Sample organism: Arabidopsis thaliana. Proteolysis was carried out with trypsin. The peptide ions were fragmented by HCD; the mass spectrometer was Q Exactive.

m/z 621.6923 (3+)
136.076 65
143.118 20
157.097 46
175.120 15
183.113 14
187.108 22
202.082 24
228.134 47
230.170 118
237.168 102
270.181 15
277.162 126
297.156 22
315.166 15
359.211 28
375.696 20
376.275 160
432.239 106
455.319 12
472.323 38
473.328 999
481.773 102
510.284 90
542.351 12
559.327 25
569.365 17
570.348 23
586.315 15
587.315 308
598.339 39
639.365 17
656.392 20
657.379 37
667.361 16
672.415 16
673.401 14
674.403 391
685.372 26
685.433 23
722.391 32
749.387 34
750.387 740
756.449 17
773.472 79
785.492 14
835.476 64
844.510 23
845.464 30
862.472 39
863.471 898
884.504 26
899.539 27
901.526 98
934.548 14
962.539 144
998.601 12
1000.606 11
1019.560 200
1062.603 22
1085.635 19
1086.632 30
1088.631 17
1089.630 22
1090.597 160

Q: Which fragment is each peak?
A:
mz,ion
136.076,imm. Y
157.097,VG internal
187.108,VS internal
202.082,SN internal
228.134,VGA internal
230.170,intact tag
237.168,y2++
270.181,LVG internal
315.166,GAVS internal
359.211,b1
376.275,y1
455.319,y2-H2O
473.328,y2
559.327,a3
569.365,y3-H2O
570.348,y3-NH3
656.392,y4-H2O
657.379,y4-NH3
674.403,y4
722.391,a4
750.387,b4
756.449,y5-NH3
773.472,y5
835.476,a5
844.510,y6
845.464,b5-H2O
863.471,b5
884.504,y7-NH3
901.526,y7
934.548,a6
962.539,b6
1000.606,y8
1019.560,b7
1062.603,a8
1090.597,b8

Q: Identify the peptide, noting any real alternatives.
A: (tmt)-ELDYLVGAVSNPK(tmt)
Match confidence: firm, 99%

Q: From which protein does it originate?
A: Phosphoglycerate kinase 1, chloroplastic (PGK1, Q9LD57), residues 254 to 266 (shared; other genes: 2).

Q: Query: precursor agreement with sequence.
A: Calculated m/z 621.6924 implies an error of -0.2 ppm.

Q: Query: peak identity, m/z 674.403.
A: At m/z 674.403: y4, corresponding to the last 4 residues (SNPK), charge 1+.